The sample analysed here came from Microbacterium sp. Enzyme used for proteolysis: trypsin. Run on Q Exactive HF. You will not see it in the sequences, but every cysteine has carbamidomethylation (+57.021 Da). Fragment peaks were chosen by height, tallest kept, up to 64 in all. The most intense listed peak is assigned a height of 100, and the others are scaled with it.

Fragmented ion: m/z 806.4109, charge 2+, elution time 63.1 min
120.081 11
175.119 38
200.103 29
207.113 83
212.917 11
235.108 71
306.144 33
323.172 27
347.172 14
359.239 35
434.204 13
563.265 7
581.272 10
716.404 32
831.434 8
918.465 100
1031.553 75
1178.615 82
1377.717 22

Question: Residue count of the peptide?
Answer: Number of residues: 14.

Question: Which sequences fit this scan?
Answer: SFAQFLSDNKDALR, 99%

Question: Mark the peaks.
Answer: 175.12 -> y_1, 359.24 -> y_3, 716.40 -> y_6, 831.43 -> y_7, 918.47 -> y_8, 1031.55 -> y_9, 1178.62 -> y_10, 1377.72 -> y_12, 235.11 -> b_2, 306.14 -> b_3, 434.20 -> b_4, 581.27 -> b_5, 563.27 -> b_5-H2O, 207.11 -> a_2, 200.10 -> AQ internal, 347.17 -> FAQ internal, 120.08 -> F immonium

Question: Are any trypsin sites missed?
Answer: The peptide has 1, after K10.

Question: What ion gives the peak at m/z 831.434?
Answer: m/z 831.434 represents y_7, namely the last 7 residues (DNKDALR), charge 1+.

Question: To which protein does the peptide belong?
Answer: Dipeptidase (MLI01_10630, A0A4Y4B359, Microbacterium maritypicum), residues 196 to 209; it is shared, with other genes numbering 3.